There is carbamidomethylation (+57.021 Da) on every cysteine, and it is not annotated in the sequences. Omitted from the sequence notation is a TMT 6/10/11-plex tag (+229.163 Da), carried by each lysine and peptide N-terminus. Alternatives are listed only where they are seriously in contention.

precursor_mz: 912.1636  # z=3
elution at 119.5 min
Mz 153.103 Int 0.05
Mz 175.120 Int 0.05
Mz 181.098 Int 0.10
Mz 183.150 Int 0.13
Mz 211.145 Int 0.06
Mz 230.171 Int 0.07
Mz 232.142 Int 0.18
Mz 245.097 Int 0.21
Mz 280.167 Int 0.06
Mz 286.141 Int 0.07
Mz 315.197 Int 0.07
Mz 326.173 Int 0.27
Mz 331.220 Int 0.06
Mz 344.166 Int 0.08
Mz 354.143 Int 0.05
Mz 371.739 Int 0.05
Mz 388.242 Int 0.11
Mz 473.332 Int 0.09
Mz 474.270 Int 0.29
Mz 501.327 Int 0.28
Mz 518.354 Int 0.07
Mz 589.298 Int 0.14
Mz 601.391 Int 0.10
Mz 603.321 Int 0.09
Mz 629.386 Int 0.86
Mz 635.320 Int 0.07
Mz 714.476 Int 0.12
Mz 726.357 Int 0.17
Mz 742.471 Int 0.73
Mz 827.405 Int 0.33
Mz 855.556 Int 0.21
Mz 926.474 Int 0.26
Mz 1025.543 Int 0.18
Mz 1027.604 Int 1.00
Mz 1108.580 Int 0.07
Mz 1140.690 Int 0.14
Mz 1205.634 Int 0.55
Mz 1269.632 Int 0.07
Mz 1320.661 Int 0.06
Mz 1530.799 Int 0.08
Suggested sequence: TGLQLIGDIPLDPM[Oxidation]VVTHDLEGR, moderate, 80% / TGLQLIGDIPLDP[Oxidation]MVVTHDLEGR, very low, 15%
Localization is not certain.
Species: Desulfitobacterium hafniense
Neutral mass: 2733.469 Da
Identified fragments for the first candidate: 1027.604 b_8, 629.386 b_4, 742.471 b_5, 1205.634 y_11-64, 827.405 y_7, 474.270 y_4, 501.327 b_3, 326.173 internal DIP, 926.474 y_8, 855.556 b_6, 245.097 internal PM[Oxidation], 1025.543 y_9, 232.142 y_2, 726.357 y_6, 1140.690 b_9, 589.298 y_5, 183.150 internal IP-28, 714.476 a_5, 388.242 b_2, 181.098 y_3(2+), 601.391 a_4, 603.321 y_11-64(2+), 473.332 a_3, 344.166 internal PM[Oxidation]V, 1530.799 y_14-64, 286.141 internal IGD, 635.320 y_11(2+), 230.171 tag ion, 1108.580 y_20-18(2+), 1269.632 y_11, 211.145 internal IP, 331.220 b_1, 1320.661 y_12-64, 354.143 internal THD, 175.120 y_1

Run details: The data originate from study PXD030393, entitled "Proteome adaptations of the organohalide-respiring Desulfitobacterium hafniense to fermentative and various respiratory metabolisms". Sample source (organism): Desulfitobacterium hafniense DCB-2. Experimental condition: strain: DCB-2; material: cells; extract: OFF-Gel peptide fraction; fraction: 01. Proteins were subjected to digestion with trypsin. Instrument: Orbitrap Fusion Lumos (fragmentation by HCD).